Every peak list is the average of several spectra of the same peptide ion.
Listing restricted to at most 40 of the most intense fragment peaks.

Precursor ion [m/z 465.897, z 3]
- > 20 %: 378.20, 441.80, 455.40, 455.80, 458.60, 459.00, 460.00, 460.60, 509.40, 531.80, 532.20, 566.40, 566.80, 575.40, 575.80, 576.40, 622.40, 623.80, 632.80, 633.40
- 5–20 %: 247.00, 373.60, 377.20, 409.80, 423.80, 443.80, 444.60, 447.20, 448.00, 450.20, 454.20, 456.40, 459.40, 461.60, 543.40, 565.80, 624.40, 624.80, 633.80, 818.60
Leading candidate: MDSPM[Oxidation]PVIPHQK, 99%
Molecular formula: C60H98N16O18S2; Calculated monoisotopic mass: 1394.6686 Da; Share of listed intensity explained: 36%
Annotation: 247.00 -> b2, 409.80 -> y7^2+, 444.60 -> b8^2+, 460.00 -> precursor-18^3+, 509.40 -> y4, 531.80 -> y9^2+, 575.40 -> y10^2+, 622.40 -> y5, 632.80 -> y11^2+, 818.60 -> y7

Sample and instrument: Source species: Danio rerio. Fragment ions were generated by CID. Fragment m/z values are accurate only to about 0.5.